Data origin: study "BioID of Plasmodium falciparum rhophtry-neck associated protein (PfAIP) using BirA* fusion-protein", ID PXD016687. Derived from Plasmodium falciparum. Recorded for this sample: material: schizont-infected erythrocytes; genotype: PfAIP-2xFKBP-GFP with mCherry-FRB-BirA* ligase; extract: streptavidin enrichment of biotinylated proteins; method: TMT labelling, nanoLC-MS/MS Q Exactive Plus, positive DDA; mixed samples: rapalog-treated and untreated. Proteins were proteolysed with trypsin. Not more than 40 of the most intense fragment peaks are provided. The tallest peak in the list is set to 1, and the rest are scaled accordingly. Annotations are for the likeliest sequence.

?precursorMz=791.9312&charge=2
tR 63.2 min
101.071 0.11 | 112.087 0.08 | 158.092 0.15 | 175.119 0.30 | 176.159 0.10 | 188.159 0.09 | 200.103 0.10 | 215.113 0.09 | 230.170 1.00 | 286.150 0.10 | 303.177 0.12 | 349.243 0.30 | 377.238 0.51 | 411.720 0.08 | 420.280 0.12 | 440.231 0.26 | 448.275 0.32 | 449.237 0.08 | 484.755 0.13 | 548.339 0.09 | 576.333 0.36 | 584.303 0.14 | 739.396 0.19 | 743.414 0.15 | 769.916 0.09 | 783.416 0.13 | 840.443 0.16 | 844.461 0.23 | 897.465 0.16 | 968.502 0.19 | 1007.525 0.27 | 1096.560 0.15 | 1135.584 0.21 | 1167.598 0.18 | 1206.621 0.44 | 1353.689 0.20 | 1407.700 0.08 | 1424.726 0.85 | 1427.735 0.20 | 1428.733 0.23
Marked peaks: y1 +R (175.12); y3 +AG (303.18); y8 (743.41); y9 +T (844.46); y10 +Y (1007.53); y11 +Q (1135.58); y12 +A (1206.62); b1 +(tmt)-F (377.24); b2 +A (448.28); b3 +Q (576.33); b4 +Y (739.40); b5 +T (840.44); b6 +G (897.47); b7 +A (968.50); b8 +Q (1096.56); b9 +A (1167.60); y1-17 (158.09); y2-17 (215.11); y3-17 (286.15); a1 (349.24); a2 (420.28); a3 (548.34); prec-17^2+ (783.42); AQ internal (200.10); Q immonium (101.07); R-17 immonium (112.09); whole tag (230.17)
Assignment: (tmt)-FAQYTGAQAIAGR
Estimated probability: 99%
Chemical formula: C68[13C]4H112N19[15N]O20 | Error: +0.8 ppm | Bond coverage: 11 of 12 | Species: Plasmodium falciparum | Residues whose order the peaks leave open: A11-G12